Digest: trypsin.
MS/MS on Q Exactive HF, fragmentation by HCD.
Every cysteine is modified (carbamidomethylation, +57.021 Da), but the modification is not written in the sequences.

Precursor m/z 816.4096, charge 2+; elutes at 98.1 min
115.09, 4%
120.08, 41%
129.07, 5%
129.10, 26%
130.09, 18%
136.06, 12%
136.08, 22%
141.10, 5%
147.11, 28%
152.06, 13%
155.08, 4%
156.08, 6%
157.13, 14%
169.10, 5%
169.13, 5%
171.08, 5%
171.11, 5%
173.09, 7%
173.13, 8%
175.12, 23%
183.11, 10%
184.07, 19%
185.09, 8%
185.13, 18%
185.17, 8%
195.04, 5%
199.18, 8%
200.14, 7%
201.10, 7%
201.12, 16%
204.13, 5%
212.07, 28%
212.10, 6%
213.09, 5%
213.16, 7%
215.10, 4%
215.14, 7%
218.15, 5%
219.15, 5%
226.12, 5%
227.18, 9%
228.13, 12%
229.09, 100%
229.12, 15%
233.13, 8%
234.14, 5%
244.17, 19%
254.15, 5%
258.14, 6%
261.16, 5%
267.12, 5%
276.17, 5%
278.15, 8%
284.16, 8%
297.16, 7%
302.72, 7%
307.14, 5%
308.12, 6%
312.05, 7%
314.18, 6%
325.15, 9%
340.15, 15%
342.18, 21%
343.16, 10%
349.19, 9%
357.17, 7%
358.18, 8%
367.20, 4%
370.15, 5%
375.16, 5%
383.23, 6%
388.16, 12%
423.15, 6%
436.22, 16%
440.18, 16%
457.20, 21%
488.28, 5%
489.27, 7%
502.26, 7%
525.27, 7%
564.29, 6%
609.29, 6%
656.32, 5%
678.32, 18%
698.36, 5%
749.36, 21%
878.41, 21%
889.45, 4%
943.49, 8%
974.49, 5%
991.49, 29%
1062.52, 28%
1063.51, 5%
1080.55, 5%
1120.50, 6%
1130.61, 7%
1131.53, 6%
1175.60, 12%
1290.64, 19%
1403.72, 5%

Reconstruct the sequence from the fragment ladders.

Taking the precursor at m/z 816.4096 with its charge of 2+, we get a neutral mass of 1630.805 Da.

Start at 19.018 (water plus a proton) and follow the y series from the C-terminus:
y1 147.11: +128.09 = K
y2 278.15: +131.04 = M
y3 349.19: +71.04 = A
y4 436.22: +87.03 = S
y5 564.29: +128.07 = Q
y6 678.32: +114.03 = N
y7 749.36: +71.04 = A
y8 878.41: +129.05 = E
y9 991.49: +113.08 = L/I
y10 1062.52: +71.03 = A
y11 1175.60: +113.08 = L/I
y12 1290.64: +115.04 = D
y13 1403.72: +113.08 = L/I
Last y ion to MH+: 228.09 = a gap consistent with D + L/I, or E + V, or M + P, or N + N

With a proton (1.007) as the starting point, the b ladder from the N-terminus reads:
b2 229.09: +228.08 = a gap consistent with M + P, or N + N
b3 342.18: +113.09 = L/I
b4 457.20: +115.02 = D

Together the steps give [228.08 Da]LDLALEANQSAMK, with each open stretch written as its mass. Mass does not tell L from I, so L stands for either.

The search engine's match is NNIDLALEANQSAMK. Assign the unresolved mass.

NN accounts for the 228.08 gap (calc. 228.086).
Total: 1630.798 Da calculated, 1630.805 Da from the precursor.

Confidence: 99%
Interpreted peaks:
| m/z | ion |
|---|---|
| 229.09 | b2 |
| 991.49 | y9 |
| 147.11 | y1 |
| 212.07 | b2-NH3 |
| 1062.52 | y10 |
| 129.10 | y1-H2O |
| 749.36 | y7 |
| 342.18 | b3 |
| 878.41 | y8 |
| 457.20 | b4 |
| 1290.64 | y12 |
| 130.09 | y1-NH3 |
| 185.13 | int. LA |
| 678.32 | y6 |
| 436.22 | y4 |
| 440.18 | b4-NH3 |
| 201.12 | int. ID-CO |
| 229.12 | int. ID |
| 157.13 | int. LA-CO |
| 1175.60 | y11 |
| 228.13 | int. NI |
| 343.16 | int. NID |
| 349.19 | y3 |
| 325.15 | b3-NH3 |
| 278.15 | y2 |
| 201.10 | a2 |
| 200.14 | int. NI-CO |
| 314.18 | a3 |
| 564.29 | y5 |
| 1403.72 | y13 |